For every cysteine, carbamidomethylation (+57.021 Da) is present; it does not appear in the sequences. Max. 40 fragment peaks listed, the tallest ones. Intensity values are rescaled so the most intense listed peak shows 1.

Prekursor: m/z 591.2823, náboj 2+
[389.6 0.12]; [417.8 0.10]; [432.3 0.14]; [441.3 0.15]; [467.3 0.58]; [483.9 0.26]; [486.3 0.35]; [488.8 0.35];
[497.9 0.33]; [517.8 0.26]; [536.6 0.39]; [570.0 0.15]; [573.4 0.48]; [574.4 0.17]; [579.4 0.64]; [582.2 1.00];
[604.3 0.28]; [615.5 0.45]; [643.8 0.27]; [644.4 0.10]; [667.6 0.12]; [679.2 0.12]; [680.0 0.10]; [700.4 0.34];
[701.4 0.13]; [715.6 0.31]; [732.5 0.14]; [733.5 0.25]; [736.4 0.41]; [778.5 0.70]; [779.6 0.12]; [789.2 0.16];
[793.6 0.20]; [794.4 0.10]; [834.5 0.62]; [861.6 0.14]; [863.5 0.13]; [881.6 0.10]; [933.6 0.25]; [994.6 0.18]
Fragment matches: 582.2 is parent-H2O++, 834.5 is y6, 467.3 is y3, 715.6 is b6, 604.3 is y4, 517.8 is y8++, 733.5 is y5, 933.6 is y7, 417.8 is y6++
Best hit: FTVTEHYER
Conf.: 0.99
Modified residues: none; Formula: C53H76N14O17; Theoretical neutral mass: 1180.5513 Da; Error: -1.0 ppm; Share of listed intensity explained: 33%; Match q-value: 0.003; Source protein: D-alanine aminotransferase (dat, P63511); Residues: 43-51; Species: Staphylococcus aureus; Specificity: one end was not made by the enzyme; Residues whose order the peaks leave open: Y7-R9

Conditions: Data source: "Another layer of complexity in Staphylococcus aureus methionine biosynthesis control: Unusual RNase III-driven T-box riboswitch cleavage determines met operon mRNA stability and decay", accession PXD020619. In terms of species, the sample is from Staphylococcus aureus subsp. aureus str. Newman. Peptides were generated by digestion with trypsin. Fragment tolerance: 0.5 m/z.